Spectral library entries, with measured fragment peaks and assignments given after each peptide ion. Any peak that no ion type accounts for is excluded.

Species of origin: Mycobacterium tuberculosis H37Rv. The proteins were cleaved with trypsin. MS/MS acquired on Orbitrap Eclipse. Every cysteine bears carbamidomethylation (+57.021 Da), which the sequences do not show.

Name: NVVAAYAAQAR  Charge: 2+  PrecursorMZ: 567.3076
136.08 : 5 Y immonium
143.12 : 4 int. VA-CO
171.11 : 5 int. VA
175.12 : 15 y1
186.12 : 92 a2
214.12 : 42 b2
313.19 : 24 b3
384.23 : 7 b4
445.25 : 11 y4
516.29 : 21 y5
679.36 : 40 y6
750.39 : 53 y7
821.43 : 99 y8
920.50 : 100 y9
Assignment confidence: good

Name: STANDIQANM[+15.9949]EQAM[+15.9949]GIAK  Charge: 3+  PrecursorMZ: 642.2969
129.10 : 44 y1-H2O
130.09 : 14 y1-NH3
147.11 : 30 y1
161.09 : 22 a2
171.08 : 33 b2-H2O
186.09 : 19 int. AN
189.09 : 33 b2
201.12 : 19 y2-NH3
218.15 : 53 y2
242.11 : 37 b3-H2O
242.15 : 17 int. IQ
301.12 : 44 int. AND
388.26 : 42 y4
471.18 : 20 b5-H2O
471.30 : 17 y5-CH4SO
472.17 : 15 b5-NH3
489.20 : 51 b5
535.29 : 33 y5
542.33 : 31 y6-CH4SO
562.76 : 21 y10^2
602.28 : 24 b6
606.34 : 100 y6
613.29 : 16 y17^3
717.36 : 28 y7-NH3
730.34 : 25 b7
734.39 : 34 y7
799.43 : 34 y8-CH4SO
845.42 : 17 y8-H2O
863.43 : 63 y8
1010.46 : 25 y9
1195.55 : 24 y11
Assignment confidence: firm